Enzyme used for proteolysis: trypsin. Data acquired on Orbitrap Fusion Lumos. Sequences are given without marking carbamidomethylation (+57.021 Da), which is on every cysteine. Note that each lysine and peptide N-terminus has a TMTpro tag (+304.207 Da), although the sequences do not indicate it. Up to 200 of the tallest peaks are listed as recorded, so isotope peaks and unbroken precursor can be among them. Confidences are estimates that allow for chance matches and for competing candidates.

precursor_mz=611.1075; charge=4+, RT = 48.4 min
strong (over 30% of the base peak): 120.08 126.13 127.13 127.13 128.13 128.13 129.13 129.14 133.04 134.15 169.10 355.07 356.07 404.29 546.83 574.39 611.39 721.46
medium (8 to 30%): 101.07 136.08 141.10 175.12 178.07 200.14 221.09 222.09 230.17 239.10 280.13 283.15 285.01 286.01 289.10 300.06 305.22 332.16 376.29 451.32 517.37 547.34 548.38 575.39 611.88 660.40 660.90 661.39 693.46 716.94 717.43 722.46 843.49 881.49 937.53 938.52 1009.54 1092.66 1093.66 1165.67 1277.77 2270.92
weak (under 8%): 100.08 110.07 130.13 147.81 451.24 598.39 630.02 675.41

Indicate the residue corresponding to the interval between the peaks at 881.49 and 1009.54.
Taking the difference yields 128.05, in agreement with glutamine (Q), residue mass 128.06.

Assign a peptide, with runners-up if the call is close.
{"VLGFCQLNLPSGKFPR": "firm, 99%"}

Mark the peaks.
imm(F) = 120.08 | reporter ion = 134.15 | reporter ion = 128.13 | b3 = 574.39 | reporter ion = 126.13 | reporter ion = 128.13 | reporter ion = 127.13 | reporter ion = 129.13 | reporter ion = 127.13 | b4 = 721.46 | y7^2 = 546.83 | reporter ion = 129.14 | imm(C(cam)) = 133.04 | b1 = 404.29 | y9^2 = 660.40 | b2 = 517.37 | b3 iso1 = 575.39 | CQ internal = 289.10 | y7^2 iso1 = 547.34 | whole tag = 305.22 | a1 = 376.29 | y7 = 1092.66 | imm(Q) = 101.07 | y10^2 iso1 = 717.43 | b5 = 881.49 | y9^2 iso1 = 660.90 | b6 = 1009.54 | y10^2 = 716.94 | y7 iso1 = 1093.66 | b4 iso1 = 722.46 | y1 = 175.12 | reporter ion = 130.13

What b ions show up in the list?
b1, b2, b3, b4, b5 and b6.

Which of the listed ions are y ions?
y1, y7, y9 and y10.

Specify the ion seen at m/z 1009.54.
The ion b6 gives the peak at m/z 1009.54; it corresponds to the first 6 residues (VLGFCQ), charge 1+.